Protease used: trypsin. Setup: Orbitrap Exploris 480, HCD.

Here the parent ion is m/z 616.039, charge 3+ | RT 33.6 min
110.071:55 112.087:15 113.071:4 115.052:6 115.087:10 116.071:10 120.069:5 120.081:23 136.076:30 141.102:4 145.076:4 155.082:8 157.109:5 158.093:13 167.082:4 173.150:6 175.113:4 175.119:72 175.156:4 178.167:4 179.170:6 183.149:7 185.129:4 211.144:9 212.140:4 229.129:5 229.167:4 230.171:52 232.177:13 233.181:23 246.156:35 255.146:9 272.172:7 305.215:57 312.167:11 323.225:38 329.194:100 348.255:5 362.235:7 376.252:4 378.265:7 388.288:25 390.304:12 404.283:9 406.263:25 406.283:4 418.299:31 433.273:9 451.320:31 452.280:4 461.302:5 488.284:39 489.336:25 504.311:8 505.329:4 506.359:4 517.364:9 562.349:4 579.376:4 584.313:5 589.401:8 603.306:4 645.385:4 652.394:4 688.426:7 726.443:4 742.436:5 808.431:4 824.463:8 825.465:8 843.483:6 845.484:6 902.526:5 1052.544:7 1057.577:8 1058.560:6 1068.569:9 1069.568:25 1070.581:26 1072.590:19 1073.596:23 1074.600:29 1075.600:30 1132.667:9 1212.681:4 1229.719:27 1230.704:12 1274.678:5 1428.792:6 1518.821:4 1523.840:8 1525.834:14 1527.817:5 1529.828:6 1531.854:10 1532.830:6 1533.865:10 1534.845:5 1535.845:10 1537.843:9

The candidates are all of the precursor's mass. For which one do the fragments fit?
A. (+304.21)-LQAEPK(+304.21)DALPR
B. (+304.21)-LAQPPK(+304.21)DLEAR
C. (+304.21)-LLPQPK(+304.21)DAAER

B ((+304.21)-LAQPPK(+304.21)DLEAR).

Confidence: 0.99
Matched peaks: imm. R-NH3 = 112.09, y1-H2O = 157.11, y1-NH3 = 158.09, y1 = 175.12, y2-NH3 = 229.13, y2 = 246.16, whole tag = 305.22, a1 = 390.30, b1 = 418.30, y4 = 488.28, b2 = 489.34, a3 = 589.40, y5 = 603.31, y7 = 1132.67, y8 = 1229.72